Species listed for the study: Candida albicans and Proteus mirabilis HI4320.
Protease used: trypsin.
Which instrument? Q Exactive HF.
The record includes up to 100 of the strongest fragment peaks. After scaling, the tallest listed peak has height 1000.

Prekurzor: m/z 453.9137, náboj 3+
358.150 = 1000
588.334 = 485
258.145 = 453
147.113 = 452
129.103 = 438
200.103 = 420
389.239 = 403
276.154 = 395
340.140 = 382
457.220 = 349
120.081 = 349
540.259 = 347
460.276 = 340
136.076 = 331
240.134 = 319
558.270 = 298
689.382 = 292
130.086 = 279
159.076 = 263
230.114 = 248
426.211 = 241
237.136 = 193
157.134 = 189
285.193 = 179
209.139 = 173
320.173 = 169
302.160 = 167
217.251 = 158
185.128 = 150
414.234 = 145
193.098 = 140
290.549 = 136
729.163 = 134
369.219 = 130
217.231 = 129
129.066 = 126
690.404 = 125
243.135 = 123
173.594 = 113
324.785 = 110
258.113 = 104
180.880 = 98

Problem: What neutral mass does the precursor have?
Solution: Subtract 1.00728 from the m/z and multiply the result by 3: 1358.719 Da.

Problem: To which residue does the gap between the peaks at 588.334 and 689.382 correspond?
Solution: The difference is 101.048, which corresponds to threonine (T), residue mass 101.048.

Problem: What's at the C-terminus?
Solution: K, lysine.

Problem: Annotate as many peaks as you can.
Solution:
147.113 y1
276.154 y2
389.239 y3
460.276 y4
588.334 y6
689.382 y7
358.150 b3
457.220 b4
558.270 b5
129.103 y1-H2O
130.086 y1-NH3
258.145 y2-H2O
340.140 b3-H2O
540.259 b5-H2O
193.098 a2
129.066 internal-GA
157.134 internal-AL-CO
159.076 internal-TG
185.128 internal-AL
200.103 internal-GAA
209.139 internal-HV-CO
230.114 internal-TGA
237.136 internal-HV
243.135 internal-LE
136.076 immonium Y

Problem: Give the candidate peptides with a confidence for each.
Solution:
  GYHVTITGAALEK 99%

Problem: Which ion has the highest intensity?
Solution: It is b3 at m/z 358.150: the first 3 residues (GYH), charge 1+.

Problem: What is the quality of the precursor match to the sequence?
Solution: Calculated m/z: 453.9137; error: -0.1 ppm.